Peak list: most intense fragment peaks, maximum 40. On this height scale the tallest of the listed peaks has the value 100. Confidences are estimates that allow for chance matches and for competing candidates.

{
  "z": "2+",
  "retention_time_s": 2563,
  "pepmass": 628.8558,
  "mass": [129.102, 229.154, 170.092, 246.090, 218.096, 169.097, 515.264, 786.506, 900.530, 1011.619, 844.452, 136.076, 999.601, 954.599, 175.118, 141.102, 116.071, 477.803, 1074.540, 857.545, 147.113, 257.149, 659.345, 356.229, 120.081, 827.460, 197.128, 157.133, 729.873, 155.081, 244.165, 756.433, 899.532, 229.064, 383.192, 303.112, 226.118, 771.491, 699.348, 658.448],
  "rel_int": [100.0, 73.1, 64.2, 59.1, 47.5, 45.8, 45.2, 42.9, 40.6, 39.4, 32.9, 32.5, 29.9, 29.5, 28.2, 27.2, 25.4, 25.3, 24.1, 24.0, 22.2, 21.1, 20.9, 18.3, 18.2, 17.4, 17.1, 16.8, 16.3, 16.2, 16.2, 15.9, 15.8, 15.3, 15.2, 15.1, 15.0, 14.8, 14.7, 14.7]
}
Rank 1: NMGPAGATLVVVK
ID confidence: 0.99
PTMs: none
Theoretical neutral mass: 1255.6958 Da
Share of listed intensity explained: 45%
Backbone bonds with an ion: 6 of 12
Measured neutral mass: 1255.697 Da
Fragment matches: 129.102 is y1-H2O, 147.113 is y1, 218.096 is a2, 226.118 is internal GPA, 229.064 is b2-NH3, 229.154 is y2-NH3, 246.090 is b2, 303.112 is b3, 477.803 is y10²⁺, 658.448 is y6, 786.506 is y8, 857.545 is y9, 954.599 is y10, 1011.619 is y11

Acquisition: Derived from Maribacter sp. MAR_2009_72. Experimental condition: strain: MAR_2009_72 (DSM 29384); material: cells; medium: HaHa_100V with 0.3 g/L casamino acids; treatment: galactose; dose: 2 g/L; time: harvest at OD600 0.25. Cleavage enzyme: trypsin. The measurements used Q Exactive HF as the mass spectrometer and HCD for fragmentation.